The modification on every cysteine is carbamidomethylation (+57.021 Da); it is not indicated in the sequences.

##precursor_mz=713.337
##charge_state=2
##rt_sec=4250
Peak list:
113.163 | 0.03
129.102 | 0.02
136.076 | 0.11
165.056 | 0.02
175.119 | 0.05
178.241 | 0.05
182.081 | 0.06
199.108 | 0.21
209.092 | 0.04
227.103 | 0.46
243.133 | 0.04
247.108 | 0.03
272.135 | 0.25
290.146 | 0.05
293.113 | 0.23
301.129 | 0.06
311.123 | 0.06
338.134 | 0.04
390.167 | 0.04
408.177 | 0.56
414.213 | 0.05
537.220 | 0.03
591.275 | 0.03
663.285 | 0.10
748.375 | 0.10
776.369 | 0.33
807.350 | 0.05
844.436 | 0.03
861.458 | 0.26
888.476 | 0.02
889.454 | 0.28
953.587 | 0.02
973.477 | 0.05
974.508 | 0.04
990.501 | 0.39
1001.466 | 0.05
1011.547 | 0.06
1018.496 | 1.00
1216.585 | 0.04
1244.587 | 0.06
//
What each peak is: immonium Y = 136.076 | y1 = 182.081 | int. EP-CO = 199.108 | int. EP-H2O = 209.092 | int. EP = 227.103 | int. IE = 243.133 | b2 = 272.135 | y2-H2O = 293.113 | y2 = 311.123 | y3-H2O = 390.167 | y3 = 408.177 | y4 = 537.220 | b6 = 663.285 | a7 = 748.375 | b7 = 776.369 | a8 = 861.458 | b8 = 889.454 | a9 = 990.501 | b9-NH3 = 1001.466 | b9 = 1018.496 | b11 = 1244.587
Rank 1: RDGNYGLIEPEY, firm, 99%
Calculated mass: 1424.6572 Da
Share of listed intensity explained: 86%
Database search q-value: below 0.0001
Observed mass: 1424.659 Da

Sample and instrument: Sample origin: Moorella thermoacetica ATCC 39073. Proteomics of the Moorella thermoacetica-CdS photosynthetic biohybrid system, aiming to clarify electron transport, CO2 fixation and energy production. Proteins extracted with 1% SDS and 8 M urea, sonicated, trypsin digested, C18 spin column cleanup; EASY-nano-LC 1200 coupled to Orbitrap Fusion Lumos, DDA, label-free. Protease for the digest: trypsin. Run on Orbitrap Fusion Lumos, fragmented with HCD.